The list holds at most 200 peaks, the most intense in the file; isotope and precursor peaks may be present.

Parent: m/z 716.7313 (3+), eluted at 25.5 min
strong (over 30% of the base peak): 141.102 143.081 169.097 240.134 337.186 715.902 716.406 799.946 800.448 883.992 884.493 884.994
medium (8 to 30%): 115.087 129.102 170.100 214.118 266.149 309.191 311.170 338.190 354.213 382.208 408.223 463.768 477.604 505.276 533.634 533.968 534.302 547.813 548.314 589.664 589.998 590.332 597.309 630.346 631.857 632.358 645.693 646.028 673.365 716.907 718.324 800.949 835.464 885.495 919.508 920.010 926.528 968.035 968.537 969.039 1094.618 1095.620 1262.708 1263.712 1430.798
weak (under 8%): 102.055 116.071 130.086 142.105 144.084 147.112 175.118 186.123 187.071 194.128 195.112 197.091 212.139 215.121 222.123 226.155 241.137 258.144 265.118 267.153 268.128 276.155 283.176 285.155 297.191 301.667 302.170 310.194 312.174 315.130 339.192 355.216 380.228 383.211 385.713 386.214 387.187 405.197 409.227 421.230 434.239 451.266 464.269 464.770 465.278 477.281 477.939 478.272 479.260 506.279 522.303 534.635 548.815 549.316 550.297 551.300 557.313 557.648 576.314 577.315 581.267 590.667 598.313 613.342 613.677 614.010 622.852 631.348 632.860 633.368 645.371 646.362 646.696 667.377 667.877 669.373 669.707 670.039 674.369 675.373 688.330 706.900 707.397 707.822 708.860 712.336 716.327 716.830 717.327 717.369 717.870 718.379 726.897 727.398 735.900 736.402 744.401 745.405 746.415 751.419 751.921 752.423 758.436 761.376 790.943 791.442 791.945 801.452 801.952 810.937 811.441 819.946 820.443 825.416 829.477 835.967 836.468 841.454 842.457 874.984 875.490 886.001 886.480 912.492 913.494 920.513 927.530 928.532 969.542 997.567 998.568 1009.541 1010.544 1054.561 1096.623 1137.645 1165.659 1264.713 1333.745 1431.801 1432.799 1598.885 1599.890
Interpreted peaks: 102.055 -> imm E; 115.087 -> a2; 129.102 -> y1-18; 130.086 -> y1-17; 141.102 -> int. AP-28; 142.105 -> int. AP-28+i; 143.081 -> b2; 144.084 -> b2+i; 147.112 -> y1; 169.097 -> int. AP; 170.100 -> int. AP+i; 186.123 -> a3; 214.118 -> b3; 215.121 -> b3+i; 226.155 -> int. KP; 240.134 -> int. AAP; 241.137 -> int. AAP+i; 258.144 -> y2-18; 266.149 -> int. PAP; 267.153 -> int. PAP+i; 276.155 -> y2; 283.176 -> a4; 297.191 -> int. PAK; 311.170 -> b4; 312.174 -> b4+i; 337.186 -> int. APAP; 338.190 -> int. APAP+i; 339.192 -> int. APAP+2i; 354.213 -> a5; 355.216 -> a5+i; 382.208 -> b5; 383.211 -> b5+i; 387.187 -> y3-18; 405.197 -> y3; 434.239 -> int. PAPAP; 451.266 -> a6; 463.768 -> y8^2; 464.269 -> y8^2+i; 464.770 -> y8^2+2i; 465.278 -> int. PAPAK; 479.260 -> b6; 505.276 -> int. PAPAPA; 506.279 -> int. PAPAPA+i; 522.303 -> a7; 547.813 -> y10^2; 548.314 -> y10^2+i; 548.815 -> y10^2+2i; 549.316 -> y10^2+3i; 550.297 -> b7; 551.300 -> b7+i; 622.852 -> y12-18^2; 630.346 -> y5; 631.348 -> y5+i; 631.857 -> y12^2; 632.358 -> y12^2+i; 632.860 -> y12^2+2i; 645.693 -> y20^3; 646.028 -> y20^3+i; 646.362 -> y20^3+2i; 646.696 -> y20^3+3i; 667.377 -> y13^2; 667.877 -> y13^2+i; 669.373 -> y21^3; 669.707 -> y21^3+i; 670.039 -> y21^3+2i; 706.900 -> y14-18^2; 707.397 -> y14-18^2+i; 751.419 -> y15^2; 751.921 -> y15^2+i; 752.423 -> y15^2+2i; 758.436 -> y6; 790.943 -> y16-18^2; 791.442 -> y16-18^2+i; 791.945 -> y16-18^2+2i; 799.946 -> y16^2; 800.448 -> y16^2+i; 800.949 -> y16^2+2i; 801.452 -> y16^2+3i; 829.477 -> y7; 835.464 -> y17^2; 835.967 -> y17^2+i; 836.468 -> y17^2+2i; 874.984 -> y18-18^2; 875.490 -> y18-18^2+i; 883.992 -> y18^2; 884.493 -> y18^2+i; 884.994 -> y18^2+2i; 885.495 -> y18^2+3i; 886.480 -> b11; 919.508 -> y19^2; 920.010 -> y19^2+i; 920.513 -> y19^2+2i; 926.528 -> y8; 927.530 -> y8+i; 928.532 -> y8+2i; 968.035 -> y20^2; 968.537 -> y20^2+i; 969.039 -> y20^2+2i; 969.542 -> y20^2+3i; 997.567 -> y9; 998.568 -> y9+i; 1054.561 -> b13; 1094.618 -> y10; 1095.620 -> y10+i; 1096.623 -> y10+2i; 1165.659 -> y11; 1262.708 -> y12; 1263.712 -> y12+i; 1264.713 -> y12+2i; 1333.745 -> y13; 1430.798 -> y14; 1431.801 -> y14+i; 1432.799 -> y14+2i; 1598.885 -> y16; 1599.890 -> y16+i
Plausible peptides:
  AAAPAPAPAPAPAPAPAKPKEEK (confidence 0.99)
Elemental formula: C98H158N26O28 | Calculated mass: 2147.1739 Da | Matched intensity: 75% | Taxon: Homo sapiens | Measured neutral mass: 2147.172 Da | Residues the ladder does not order: P19-K20

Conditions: The biological material was derived from Homo sapiens. The sample: method: strong cation exchange fractionation; extract: strong cation exchange peptide fraction; fraction: SCX fraction 4. The method of fragmentation was HCD.